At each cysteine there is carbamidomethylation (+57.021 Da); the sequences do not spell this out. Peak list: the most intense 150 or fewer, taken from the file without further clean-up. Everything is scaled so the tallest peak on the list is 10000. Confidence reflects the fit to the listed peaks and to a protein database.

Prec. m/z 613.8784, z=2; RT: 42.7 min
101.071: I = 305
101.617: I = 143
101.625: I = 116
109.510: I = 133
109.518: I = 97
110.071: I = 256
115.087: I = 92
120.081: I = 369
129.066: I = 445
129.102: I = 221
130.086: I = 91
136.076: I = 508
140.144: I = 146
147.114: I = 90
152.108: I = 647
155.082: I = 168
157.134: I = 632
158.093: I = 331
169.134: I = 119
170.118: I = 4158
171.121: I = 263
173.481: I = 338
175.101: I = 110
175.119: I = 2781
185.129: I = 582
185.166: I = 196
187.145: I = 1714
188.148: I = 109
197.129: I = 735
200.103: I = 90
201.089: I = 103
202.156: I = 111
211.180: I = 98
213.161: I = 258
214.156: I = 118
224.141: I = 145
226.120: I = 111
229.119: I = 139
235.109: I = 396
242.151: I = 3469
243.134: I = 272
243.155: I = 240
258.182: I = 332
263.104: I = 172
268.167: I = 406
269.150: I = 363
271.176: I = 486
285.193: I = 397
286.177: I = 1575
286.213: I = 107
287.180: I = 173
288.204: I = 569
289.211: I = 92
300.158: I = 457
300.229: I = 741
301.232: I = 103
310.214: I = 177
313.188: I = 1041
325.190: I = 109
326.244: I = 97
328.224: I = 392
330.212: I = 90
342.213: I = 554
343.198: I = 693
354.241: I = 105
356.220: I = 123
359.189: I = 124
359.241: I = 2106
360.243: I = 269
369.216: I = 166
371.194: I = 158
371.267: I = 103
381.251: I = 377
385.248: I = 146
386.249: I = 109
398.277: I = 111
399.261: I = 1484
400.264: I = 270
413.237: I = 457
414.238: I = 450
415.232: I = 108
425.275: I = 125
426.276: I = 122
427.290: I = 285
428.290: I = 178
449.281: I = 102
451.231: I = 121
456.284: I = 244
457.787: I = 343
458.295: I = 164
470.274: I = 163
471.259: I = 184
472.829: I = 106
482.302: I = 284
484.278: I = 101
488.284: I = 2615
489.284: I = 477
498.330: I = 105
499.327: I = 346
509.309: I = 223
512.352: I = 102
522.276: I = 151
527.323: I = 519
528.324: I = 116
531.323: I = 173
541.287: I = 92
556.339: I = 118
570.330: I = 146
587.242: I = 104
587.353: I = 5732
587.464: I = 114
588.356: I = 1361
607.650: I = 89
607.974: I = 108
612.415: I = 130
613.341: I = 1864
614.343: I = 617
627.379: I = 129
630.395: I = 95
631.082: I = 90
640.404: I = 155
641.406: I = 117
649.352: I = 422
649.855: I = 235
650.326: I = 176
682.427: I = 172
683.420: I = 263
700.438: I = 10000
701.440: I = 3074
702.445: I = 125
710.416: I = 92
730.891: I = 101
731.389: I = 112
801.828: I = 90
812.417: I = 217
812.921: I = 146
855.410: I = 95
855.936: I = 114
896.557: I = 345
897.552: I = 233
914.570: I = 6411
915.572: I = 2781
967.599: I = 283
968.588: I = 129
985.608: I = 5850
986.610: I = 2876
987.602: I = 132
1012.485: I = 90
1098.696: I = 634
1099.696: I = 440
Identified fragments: 175.12: y1 | 288.20: y2 | 359.24: y3 | 488.28: y4 | 587.35: y5 | 700.44: y6 | 914.57: y7 | 457.79: y7^2 | 985.61: y8 | 1098.70: y9 | 129.07: b2 | 242.15: b3 | 313.19: b4 | 527.32: b5 | 640.40: b6 | 158.09: y1-NH3 | 271.18: y2-NH3 | 342.21: y3-NH3 | 470.27: y4-H2O | 471.26: y4-NH3 | 570.33: y5-NH3 | 682.43: y6-H2O | 896.56: y7-H2O | 967.60: y8-H2O | 968.59: y8-NH3 | 224.14: b3-H2O | 509.31: b5-H2O | 101.07: a2 | 214.16: a3 | 285.19: a4 | 499.33: a5 | 157.13: internal AL-CO | 185.13: internal AL | 185.17: internal LV-CO | 201.09: internal EA | 213.16: internal LV | 229.12: internal VE | 258.18: internal AK[hydroxyisobutyryl]-CO | 286.18: internal AK[hydroxyisobutyryl] | 300.16: internal VEA | 300.23: internal K[hydroxyisobutyryl]L-CO | 328.22: internal K[hydroxyisobutyryl]L | 399.26: internal LAK[hydroxyisobutyryl] | 413.24: internal LVEA | 427.29: internal K[hydroxyisobutyryl]LV | 498.33: internal AK[hydroxyisobutyryl]LV | 556.34: internal K[hydroxyisobutyryl]LVE | 243.16: b3+i | 287.18: internal AK[hydroxyisobutyryl]+i | 289.21: y2+i | 301.23: internal K[hydroxyisobutyryl]L-CO+i | 360.24: y3+i | 400.26: internal LAK[hydroxyisobutyryl]+i | 428.29: internal K[hydroxyisobutyryl]LV+i | 489.28: y4+i | 528.32: b5+i | 588.36: y5+i | 641.41: b6+i | 701.44: y6+i | 702.45: y6+2i | 897.55: y7-H2O+i | 915.57: y7+i | 986.61: y8+i | 1099.70: y9+i
Candidate peptides: {"GALAK[hydroxyisobutyryl]LVEAIR": "fairly high"}
PTMs: hydroxyisobutyrylation on K5
Elemental formula: C55H99N15O16
Precursor error: +2.3 ppm
Share of listed intensity explained: 74%
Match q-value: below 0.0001
Order taken from the database: G1-A2

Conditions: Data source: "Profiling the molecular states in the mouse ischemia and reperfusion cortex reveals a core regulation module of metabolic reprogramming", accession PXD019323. This sample is of Mus musculus origin. Proteolytic enzyme: trypsin. The instrument was Q Exactive Plus, and the fragmentation method was HCD.